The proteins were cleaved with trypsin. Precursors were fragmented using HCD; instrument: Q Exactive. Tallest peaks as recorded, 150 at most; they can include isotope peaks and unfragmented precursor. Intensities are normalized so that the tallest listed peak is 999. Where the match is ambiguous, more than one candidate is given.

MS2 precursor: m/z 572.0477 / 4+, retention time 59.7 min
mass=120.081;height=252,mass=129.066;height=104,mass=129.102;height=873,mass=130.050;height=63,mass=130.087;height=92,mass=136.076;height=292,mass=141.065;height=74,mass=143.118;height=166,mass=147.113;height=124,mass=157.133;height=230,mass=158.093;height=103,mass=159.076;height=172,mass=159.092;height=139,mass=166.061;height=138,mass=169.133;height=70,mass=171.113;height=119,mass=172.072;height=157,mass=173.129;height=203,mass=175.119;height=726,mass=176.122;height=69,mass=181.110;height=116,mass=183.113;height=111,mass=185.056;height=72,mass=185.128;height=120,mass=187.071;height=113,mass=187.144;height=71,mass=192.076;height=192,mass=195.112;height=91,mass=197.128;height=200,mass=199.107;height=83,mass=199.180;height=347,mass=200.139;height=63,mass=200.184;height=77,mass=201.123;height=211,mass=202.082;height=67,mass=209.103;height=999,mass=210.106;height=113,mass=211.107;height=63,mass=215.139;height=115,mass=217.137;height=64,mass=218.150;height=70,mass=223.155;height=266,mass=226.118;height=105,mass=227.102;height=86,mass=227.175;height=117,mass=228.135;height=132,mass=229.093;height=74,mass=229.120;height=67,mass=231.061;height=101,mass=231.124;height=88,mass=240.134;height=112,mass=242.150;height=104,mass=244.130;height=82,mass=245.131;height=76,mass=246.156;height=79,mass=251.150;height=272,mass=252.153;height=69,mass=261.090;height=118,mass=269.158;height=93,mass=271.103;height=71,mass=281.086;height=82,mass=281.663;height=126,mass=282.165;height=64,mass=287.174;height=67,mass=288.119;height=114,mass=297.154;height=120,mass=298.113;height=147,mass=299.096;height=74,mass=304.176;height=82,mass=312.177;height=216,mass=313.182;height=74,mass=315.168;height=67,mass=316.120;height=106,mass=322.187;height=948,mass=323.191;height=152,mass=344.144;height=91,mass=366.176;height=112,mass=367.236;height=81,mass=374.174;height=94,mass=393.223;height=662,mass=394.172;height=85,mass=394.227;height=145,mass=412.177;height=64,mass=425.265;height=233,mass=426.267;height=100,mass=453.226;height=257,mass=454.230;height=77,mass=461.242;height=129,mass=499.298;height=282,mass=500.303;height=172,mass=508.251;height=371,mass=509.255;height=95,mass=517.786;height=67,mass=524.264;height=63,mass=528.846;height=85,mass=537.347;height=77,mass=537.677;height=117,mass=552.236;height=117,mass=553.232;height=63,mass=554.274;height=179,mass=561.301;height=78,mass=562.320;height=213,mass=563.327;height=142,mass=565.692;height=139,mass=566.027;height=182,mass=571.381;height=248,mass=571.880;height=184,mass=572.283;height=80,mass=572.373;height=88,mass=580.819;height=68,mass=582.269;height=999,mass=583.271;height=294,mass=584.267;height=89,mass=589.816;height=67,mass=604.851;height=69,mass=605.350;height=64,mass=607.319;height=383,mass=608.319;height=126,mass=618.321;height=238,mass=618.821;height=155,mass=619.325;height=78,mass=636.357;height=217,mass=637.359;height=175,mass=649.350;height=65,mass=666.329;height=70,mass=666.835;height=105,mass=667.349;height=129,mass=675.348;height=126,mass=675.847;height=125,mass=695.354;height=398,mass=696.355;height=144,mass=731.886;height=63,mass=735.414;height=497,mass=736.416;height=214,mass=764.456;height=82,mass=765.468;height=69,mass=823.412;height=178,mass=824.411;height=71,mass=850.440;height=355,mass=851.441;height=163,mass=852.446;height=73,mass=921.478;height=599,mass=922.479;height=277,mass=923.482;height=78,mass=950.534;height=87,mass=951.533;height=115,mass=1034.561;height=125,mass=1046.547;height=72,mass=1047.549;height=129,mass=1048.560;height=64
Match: AHIMEIQLNGGSIADKVDFAR - near certain, 99%
Modified residues: none
Calculated mass: 2284.1634 Da
Precursor mass error: -0.7 ppm
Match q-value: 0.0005
Measured neutral mass: 2284.162 Da
Ions assigned: 120.081 = imm(F), 157.133 = int(IA-CO), 158.093 = y1-NH3, 159.076 = int(AD-CO), 172.072 = int(NG), 173.129 = int(SI-CO), 175.119 = y1, 176.122 = y1+i, 181.110 = a2, 183.113 = int(SI-H2O), 185.128 = int(IA), 187.071 = int(AD), 200.139 = int(LN-CO), 201.123 = int(SI), 202.082 = int(GGS), 209.103 = b2, 210.106 = b2+i, 217.137 = int(IM-CO), 223.155 = int(HI-CO), 228.135 = int(LN), 229.093 = int(NGG), 242.150 = int(IQ), 244.130 = int(DK), 245.131 = int(IM), 246.156 = y2, 251.150 = int(HI), 252.153 = int(HI)+i, 261.090 = int(ME), 304.176 = b3-H2O, 315.168 = int(ADK), 322.187 = b3, 323.191 = b3+i, 374.174 = int(IME), 393.223 = y3, 394.227 = y3+i, 453.226 = b4, 454.230 = b4+i, 461.242 = y8(2+), 508.251 = y4, 509.255 = y4+i, 517.786 = y9(2+), 554.274 = a5, 561.301 = y10(2+), 582.269 = b5, 583.271 = b5+i, 589.816 = y11(2+), 607.319 = y5, 608.319 = y5+i, 618.321 = y12(2+), 618.821 = y12(2+)+i, 619.325 = y12(2+)+2i, 666.835 = y13-NH3(2+), 675.348 = y13(2+), 675.847 = y13(2+)+i, 695.354 = b6, 696.355 = b6+i, 731.886 = y14(2+), 735.414 = y6, 736.416 = y6+i, 823.412 = b7, 824.411 = b7+i, 850.440 = y7, 851.441 = y7+i, 852.446 = y7+2i, 921.478 = y8, 922.479 = y8+i, 923.482 = y8+2i, 1034.561 = y9